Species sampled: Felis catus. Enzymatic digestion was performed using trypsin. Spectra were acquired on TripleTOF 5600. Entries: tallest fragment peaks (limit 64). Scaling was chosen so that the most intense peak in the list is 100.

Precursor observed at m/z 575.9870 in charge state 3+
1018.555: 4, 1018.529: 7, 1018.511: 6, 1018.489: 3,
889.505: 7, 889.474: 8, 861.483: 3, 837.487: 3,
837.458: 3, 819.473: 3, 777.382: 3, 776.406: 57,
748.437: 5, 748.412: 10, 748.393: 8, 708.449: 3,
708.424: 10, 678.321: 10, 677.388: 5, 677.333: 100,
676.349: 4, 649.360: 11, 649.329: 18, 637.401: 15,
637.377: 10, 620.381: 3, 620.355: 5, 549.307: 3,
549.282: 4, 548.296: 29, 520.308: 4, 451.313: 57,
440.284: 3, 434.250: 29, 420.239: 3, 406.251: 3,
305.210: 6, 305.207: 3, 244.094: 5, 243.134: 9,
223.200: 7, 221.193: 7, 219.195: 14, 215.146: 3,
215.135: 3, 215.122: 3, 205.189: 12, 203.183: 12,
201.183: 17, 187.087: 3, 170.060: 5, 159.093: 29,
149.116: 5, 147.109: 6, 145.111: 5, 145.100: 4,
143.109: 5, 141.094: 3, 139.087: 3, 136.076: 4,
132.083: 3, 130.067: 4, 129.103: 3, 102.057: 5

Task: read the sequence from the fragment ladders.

In neutral form, the 3+ precursor at m/z 575.9870 has a mass of 1724.939 Da.

y series, read from the C-terminus, beginning at water plus a proton (19.018):
y1 451.313: +432.295 = K(+304.21)
y2 637.401: +186.088 = W
y3 708.424: +71.023 = A
What is left from the last y ion to MH+: 1017.52 = an open gap

b series, N-terminal end first, starting from the mass of a proton (1.007):
b1 434.250: +433.243 = E with the terminal +304.21
b2 548.296: +114.046 = N
b3 677.333: +129.037 = E
b4 776.406: +99.073 = V
b5 889.505: +113.099 = L/I
b6 1018.529: +129.024 = E
Interval from the last b ion to the full peptide (MH+ less H2O): 689.41 = an open gap

Peptide: (+304.21)-ENEVLEAWK(+304.21) | calculated mass: 1724.956 Da. The ladders do not distinguish L from I.

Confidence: firm, 99%
Peak annotations: 159.093 = imm(W), 243.134 = int LE, 305.210 = intact tag, 406.251 = a1, 434.250 = b1, 451.313 = y1, 520.308 = a2, 548.296 = b2, 620.381 = y2-NH3, 637.401 = y2, 677.333 = b3, 708.424 = y3, 748.412 = a4, 776.406 = b4, 819.473 = y4-H2O, 837.487 = y4, 889.505 = b5, 1018.529 = b6